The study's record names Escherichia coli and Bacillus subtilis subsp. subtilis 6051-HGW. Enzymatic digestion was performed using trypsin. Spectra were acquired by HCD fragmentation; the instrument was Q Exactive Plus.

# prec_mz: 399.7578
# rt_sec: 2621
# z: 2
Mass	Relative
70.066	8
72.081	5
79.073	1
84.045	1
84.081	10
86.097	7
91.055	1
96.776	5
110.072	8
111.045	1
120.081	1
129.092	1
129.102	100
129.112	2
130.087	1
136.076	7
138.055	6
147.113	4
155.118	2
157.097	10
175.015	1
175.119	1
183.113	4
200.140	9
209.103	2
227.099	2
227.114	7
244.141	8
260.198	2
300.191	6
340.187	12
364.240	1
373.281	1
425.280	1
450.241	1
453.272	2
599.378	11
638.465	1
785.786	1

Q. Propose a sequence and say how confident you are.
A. AKPEIIK, probability 0.99

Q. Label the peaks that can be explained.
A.
* 129.102 = y1-H2O
* 340.187 = PEI internal
* 599.378 = y5
* 84.081 = Imm-K-NH3
* 200.140 = b2
* 70.066 = Imm-P
* 86.097 = Imm-L/I
* 300.191 = y5(2+)
* 183.113 = b2-NH3
* 147.113 = y1
* 260.198 = y2
* 453.272 = PEII internal
* 130.087 = y1-NH3
* 373.281 = y3
* 84.045 = Imm-E-H2O
* 364.240 = y6(2+)

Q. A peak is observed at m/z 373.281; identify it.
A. The peak at m/z 373.281 is y3: the last 3 residues (IIK), charge 1+.

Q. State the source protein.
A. Signal recognition particle protein (ffh, P0AGD9, Escherichia coli), residues 389 to 395.

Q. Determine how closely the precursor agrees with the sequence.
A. The deviation from the calculated m/z of 399.7578 is -0.1 ppm.